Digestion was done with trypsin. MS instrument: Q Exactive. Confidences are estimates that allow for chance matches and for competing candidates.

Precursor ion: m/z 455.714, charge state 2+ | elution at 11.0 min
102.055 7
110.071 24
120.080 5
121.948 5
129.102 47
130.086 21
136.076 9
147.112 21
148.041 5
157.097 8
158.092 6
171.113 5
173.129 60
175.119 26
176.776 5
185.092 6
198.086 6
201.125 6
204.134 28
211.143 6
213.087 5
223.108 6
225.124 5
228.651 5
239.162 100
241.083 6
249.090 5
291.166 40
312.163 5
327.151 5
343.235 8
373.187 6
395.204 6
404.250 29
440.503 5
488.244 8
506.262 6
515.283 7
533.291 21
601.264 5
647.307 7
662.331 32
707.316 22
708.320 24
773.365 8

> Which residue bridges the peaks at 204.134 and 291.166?
Peak-to-peak difference 87.032; matches serine (S), residue mass 87.032.

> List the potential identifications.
{"M[+15.9949]TEELSGK": 0.99}

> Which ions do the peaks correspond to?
{"102.055": "immonium E", "129.102": "y1-H2O", "130.086": "y1-NH3", "147.112": "y1", "185.092": "b2-CH4SO", "204.134": "y2", "249.090": "b2", "291.166": "y3", "373.187": "y7-H2O++", "404.250": "y4", "515.283": "y5-H2O", "533.291": "y5", "662.331": "y6"}

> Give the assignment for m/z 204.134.
The peak at m/z 204.134 is assigned to y2, which represents the last 2 residues (GK), charge 1+.

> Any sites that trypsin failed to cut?
None present.